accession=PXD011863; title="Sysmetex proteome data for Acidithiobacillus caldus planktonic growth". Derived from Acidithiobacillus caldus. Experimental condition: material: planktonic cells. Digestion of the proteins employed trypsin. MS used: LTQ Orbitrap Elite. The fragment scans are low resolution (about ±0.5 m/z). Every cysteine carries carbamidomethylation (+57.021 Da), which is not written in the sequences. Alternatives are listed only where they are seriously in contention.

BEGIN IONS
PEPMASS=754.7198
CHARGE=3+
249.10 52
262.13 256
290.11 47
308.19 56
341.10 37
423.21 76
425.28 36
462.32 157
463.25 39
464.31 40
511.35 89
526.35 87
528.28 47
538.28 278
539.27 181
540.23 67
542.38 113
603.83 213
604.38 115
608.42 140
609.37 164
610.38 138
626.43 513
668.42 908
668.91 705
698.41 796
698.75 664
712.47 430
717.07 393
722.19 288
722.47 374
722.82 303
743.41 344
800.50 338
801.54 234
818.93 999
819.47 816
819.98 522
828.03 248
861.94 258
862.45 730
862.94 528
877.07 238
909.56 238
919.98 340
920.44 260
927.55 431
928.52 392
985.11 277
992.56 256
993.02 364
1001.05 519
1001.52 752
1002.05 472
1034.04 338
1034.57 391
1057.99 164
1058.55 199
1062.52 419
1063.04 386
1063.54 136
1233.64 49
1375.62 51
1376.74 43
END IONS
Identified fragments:
y2: 262.13
y4: 462.32
y4 M+1: 463.25
b8^2: 464.31
b4: 511.35
y10^2: 603.83
b5-18: 608.42
b5-17: 609.37
b5: 626.43
y11^2: 668.42
y18^3: 712.47
y14^2: 818.93
b8-18: 909.56
b8: 927.55
b17^2: 1001.05
y18-18^2: 1058.55
Matches:
  QRLLDSVDEQFRALEAESR 90%
Mods: none; Formula: C95H156N30O34; Calculated monoisotopic mass: 2261.1400 Da; Error: -1.1 ppm; Matched intensity: 27%; Bonds covered: 7 of 18; Protein's organism: Acidithiobacillus caldus; Order not shown by the fragments: R2-L4, S6-D8, Q10-E15, A16-E17, S18-R19